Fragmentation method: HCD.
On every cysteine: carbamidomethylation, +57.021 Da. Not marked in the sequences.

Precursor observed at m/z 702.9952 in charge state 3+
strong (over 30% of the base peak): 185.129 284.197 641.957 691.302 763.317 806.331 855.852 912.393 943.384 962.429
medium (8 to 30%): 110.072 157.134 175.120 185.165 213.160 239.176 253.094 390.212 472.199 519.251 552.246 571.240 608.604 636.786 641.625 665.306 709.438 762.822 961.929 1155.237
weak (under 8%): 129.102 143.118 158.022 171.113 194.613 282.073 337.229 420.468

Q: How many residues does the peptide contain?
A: A total of 19 residues.

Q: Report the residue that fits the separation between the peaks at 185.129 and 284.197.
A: The difference is 99.068, which corresponds to valine (V), residue mass 99.068.

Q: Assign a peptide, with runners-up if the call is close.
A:
- IAVLGEHDLSEHDGDEQSR | 99%

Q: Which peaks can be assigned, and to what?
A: y(1) +R (175.120), y(3) +QS (390.212), y(4) +E (519.251), y(6) +GD (691.302), y(7) +D (806.331), y(8) +H (943.384), y(8)(2+) (472.199), y(11)(2+) +LSE (636.786), y(13)(2+) +HD (762.822), y(15)(2+) +GE (855.852), y(16)(2+) +L (912.393), y(16)(3+) (608.604), y(17)(2+) +V (961.929), y(17)(3+) (641.625), b(2) +IA (185.129), b(3) +V (284.197), a(2) (157.134), internal-AV-CO (143.118), internal-AV (171.113), internal-VL-CO (185.165), internal-VL (213.160), internal-HD (253.094), imm(H) (110.072), y(17)(3+) iso1 (641.957), y(13)(2+) iso1 (763.317)